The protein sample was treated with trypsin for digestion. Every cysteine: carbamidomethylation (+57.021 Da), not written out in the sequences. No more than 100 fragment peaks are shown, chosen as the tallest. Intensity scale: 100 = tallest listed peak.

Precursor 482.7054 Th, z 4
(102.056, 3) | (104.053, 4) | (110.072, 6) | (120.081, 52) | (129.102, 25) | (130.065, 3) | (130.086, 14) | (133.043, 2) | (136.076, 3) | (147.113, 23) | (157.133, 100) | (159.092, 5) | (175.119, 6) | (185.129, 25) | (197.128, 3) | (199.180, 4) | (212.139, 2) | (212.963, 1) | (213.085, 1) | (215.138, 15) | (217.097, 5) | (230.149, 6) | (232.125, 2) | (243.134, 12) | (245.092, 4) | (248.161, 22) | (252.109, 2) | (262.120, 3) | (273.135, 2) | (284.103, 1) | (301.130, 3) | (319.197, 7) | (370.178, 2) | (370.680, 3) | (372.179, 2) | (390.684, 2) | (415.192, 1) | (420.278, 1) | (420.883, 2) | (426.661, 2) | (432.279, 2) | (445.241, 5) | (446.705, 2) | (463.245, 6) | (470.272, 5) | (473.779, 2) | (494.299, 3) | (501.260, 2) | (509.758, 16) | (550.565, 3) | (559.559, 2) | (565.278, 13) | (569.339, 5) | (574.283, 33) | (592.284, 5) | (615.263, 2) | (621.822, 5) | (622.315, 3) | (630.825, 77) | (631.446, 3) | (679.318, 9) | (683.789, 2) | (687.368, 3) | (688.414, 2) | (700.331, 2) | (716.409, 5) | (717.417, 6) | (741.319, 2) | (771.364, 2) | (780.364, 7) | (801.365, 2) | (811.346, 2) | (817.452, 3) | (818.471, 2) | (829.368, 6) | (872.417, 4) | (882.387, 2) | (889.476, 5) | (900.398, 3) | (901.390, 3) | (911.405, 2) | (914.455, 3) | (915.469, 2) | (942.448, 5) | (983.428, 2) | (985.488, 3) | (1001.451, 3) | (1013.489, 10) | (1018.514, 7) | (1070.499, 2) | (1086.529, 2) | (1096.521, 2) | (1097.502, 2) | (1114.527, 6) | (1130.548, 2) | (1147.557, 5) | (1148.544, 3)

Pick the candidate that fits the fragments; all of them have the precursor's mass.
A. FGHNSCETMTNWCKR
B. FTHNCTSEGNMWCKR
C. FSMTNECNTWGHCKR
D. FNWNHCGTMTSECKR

The answer is D. Series b and y, matched ions: 4 for A, 5 for B, 3 for C and 11 for D.

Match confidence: almost certain
Interpreted peaks:
102.056,immonium E
104.053,immonium M
110.072,immonium H
120.081,immonium F
133.043,immonium C(cam)
159.092,immonium W
175.119,y1
232.125,y3^2
245.092,b2-17
262.120,b2
390.684,y6^2
463.245,y3
574.283,y4-18
592.284,y4
615.263,y10^2
679.318,y5
683.789,y11^2
780.364,y6
911.405,y7
Probable co-eluting peptide: AIIEEGDREIATK, 3+, precursor 482.26. Ions: y1 147.113, b2 185.129, y2 248.161, y3 319.197, y4 432.279, y8 889.476, b9 1013.489, y9 1018.514, y10 1147.557